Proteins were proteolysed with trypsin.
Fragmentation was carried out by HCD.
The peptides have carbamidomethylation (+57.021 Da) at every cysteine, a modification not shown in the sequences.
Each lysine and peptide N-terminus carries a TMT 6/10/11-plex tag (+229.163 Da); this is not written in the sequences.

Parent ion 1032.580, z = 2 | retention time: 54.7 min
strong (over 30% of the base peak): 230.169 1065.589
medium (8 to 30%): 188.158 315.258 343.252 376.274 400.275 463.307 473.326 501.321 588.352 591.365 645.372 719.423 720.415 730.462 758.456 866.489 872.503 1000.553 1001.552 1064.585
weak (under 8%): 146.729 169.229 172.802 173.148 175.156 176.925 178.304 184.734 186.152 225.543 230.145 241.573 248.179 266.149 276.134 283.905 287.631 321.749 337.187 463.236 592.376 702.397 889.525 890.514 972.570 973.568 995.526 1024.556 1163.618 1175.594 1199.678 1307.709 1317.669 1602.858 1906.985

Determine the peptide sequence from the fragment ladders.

The precursor at m/z 1032.580, charge 2+, has a neutral mass of 2063.145 Da.

y series, read from the C-terminus, starting from water plus a proton (19.018):
y1 376.274: +357.256 = K(+229.16)
y2 463.307: +87.033 = S
y3 591.365: +128.058 = Q
y4 719.423: +128.058 = Q
y5 866.489: +147.066 = F
y7 1064.585: +198.096 = a gap consistent with P + T
Intact peptide (MH+) less the final y ion: 999.57 = residues not identified by this step

Stepping through the b ions from the N-terminus, beginning from a proton (1.007):
b1 343.252: +342.245 = L/I with the terminal +229.16
b2 400.275: +57.023 = G
b3 501.321: +101.046 = T
b4 588.352: +87.031 = S
b5 645.372: +57.020 = G
b6 758.456: +113.084 = L/I
b7 872.503: +114.047 = N
b8 1000.553: +128.050 = Q

That gives LGTSGLNQ{198.096}FQQSK; these steps do not settle the rest. Any L could be I.

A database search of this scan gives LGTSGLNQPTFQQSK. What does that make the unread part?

PT weighs 198.100, for the gap of 198.096.
Calculated mass 2063.142 Da; observed 2063.145 Da.

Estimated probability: 0.99
Explained peaks: 230.169 [intact tag]; 276.134 [int. FQ]; 315.258 [a1]; 343.252 [b1]; 376.274 [y1]; 400.275 [b2]; 463.307 [y2]; 473.326 [a3]; 501.321 [b3]; 588.352 [b4]; 591.365 [y3]; 645.372 [b5]; 702.397 [y4-NH3]; 719.423 [y4]; 730.462 [a6]; 758.456 [b6]; 866.489 [y5]; 872.503 [b7]; 1000.553 [b8]; 1001.552 [b8 isotope]; 1064.585 [y7]; 1065.589 [y7 isotope]